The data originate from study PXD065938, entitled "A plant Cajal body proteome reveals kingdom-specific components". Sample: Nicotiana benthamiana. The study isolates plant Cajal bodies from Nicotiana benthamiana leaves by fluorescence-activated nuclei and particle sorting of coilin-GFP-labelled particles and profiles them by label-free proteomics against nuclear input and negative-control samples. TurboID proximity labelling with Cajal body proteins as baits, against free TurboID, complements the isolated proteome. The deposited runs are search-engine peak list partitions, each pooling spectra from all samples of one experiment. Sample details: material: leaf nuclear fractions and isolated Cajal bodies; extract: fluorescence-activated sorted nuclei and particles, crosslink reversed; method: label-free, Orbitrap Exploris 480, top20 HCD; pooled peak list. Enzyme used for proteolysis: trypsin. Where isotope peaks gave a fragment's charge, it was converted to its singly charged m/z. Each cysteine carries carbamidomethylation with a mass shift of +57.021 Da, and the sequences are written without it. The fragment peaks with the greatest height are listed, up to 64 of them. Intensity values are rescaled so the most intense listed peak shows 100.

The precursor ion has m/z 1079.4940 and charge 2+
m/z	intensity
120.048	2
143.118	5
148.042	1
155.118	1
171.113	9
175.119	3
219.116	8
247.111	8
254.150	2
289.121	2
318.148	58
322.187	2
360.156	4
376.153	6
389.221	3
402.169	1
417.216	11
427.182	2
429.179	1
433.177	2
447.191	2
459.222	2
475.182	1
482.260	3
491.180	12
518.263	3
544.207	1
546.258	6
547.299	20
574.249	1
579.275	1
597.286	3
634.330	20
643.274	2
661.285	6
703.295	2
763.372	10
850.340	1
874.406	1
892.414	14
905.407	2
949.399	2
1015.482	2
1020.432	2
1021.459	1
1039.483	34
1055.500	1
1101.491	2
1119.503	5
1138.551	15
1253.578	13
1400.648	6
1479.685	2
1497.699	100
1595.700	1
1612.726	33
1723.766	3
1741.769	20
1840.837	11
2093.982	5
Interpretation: GIM(ox)VEDPFDVFEESPQFR
Confidence: 99%
Mass error: +0.5 ppm
Matched intensity: 94%
Bond coverage: 15 of 17
Measured neutral mass: 2156.973 Da
Order taken from the database: G1-I2, P15-Q16
Peak identities: a2 (143.118), b2 (171.113), y1 (175.119), int(M(ox)V-CO) (219.116), int(M(ox)V) (247.111), b3-CH4SO (254.150), b3 (318.148), y2 (322.187), int(DPF) (360.156), int(M(ox)VE) (376.153), a4 (389.221), b4 (417.216), int(PFDV) (459.222), int(DPFD) (475.182), b5-CH4SO (482.260), int(M(ox)VED) (491.180), a5 (518.263), b5 (546.258), y4 (547.299), b6-CH4SO (597.286), y5 (634.330), b6-H2O (643.274), b6 (661.285), y6 (763.372), y7-H2O (874.406), y7 (892.414), b8 (905.407), b9 (1020.432), y8 (1039.483), b10-CH4SO (1055.500), b10-H2O (1101.491), b10 (1119.503), y9 (1138.551), y10 (1253.578), y11 (1400.648), y12-H2O (1479.685), y12 (1497.699), y13-NH3 (1595.700), y13 (1612.726), y14-H2O (1723.766), y14 (1741.769), y15 (1840.837)